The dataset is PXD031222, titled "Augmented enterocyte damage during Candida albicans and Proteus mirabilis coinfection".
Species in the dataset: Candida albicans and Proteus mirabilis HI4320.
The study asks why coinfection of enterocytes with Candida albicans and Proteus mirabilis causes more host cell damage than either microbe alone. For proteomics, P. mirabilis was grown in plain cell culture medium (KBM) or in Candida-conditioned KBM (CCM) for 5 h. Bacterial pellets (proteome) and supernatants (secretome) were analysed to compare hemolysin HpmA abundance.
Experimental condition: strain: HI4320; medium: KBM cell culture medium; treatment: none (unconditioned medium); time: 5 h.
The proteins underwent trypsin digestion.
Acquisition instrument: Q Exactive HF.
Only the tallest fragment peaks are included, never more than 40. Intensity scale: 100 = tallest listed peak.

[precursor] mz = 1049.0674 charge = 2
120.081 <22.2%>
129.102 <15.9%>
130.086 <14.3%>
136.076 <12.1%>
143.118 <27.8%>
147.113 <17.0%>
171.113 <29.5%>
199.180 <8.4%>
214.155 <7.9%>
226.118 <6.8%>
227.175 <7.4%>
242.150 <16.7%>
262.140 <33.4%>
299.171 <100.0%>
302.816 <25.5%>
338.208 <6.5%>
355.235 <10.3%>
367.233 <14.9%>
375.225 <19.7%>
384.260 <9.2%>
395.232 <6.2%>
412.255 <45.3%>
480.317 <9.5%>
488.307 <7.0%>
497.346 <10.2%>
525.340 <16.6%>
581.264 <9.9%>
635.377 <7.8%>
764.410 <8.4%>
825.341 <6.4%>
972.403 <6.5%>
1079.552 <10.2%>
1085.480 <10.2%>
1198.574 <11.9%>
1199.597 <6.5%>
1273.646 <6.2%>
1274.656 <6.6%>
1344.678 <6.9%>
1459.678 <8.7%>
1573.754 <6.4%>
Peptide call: GLQLLIDAGHSLDEFLIDK
Probability correct: 99%
Precursor error: +2.3 ppm; Intensity explained: 78%; Backbone bonds with an ion: 13 of 18; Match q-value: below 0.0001; Protein: HN-S family DNA-binding protein (PMIP26, B1VJ65); Location: 130-148; Precursor neutral mass: 2096.120 Da
Fragment annotation: 147.113 y1+; 262.140 y2+; 375.225 y3+; 488.307 y4+; 635.377 y5+; 764.410 y6+; 1079.552 y9+; 1273.646 y11+; 1344.678 y12+; 171.113 b2+; 299.171 b3+; 412.255 b4+; 525.340 b5+; 129.102 y1-H2O+; 130.086 y1-NH3+; 1199.597 y10-NH3+; 395.232 b4-NH3+; 143.118 a2+; 384.260 a4+; 497.346 a5+; 199.180 internal LL-CO; 214.155 internal LQ-CO; 227.175 internal LL; 242.150 internal LQ; 355.235 internal LQL; 120.081 Imm-F; 1274.656 y11+ M+1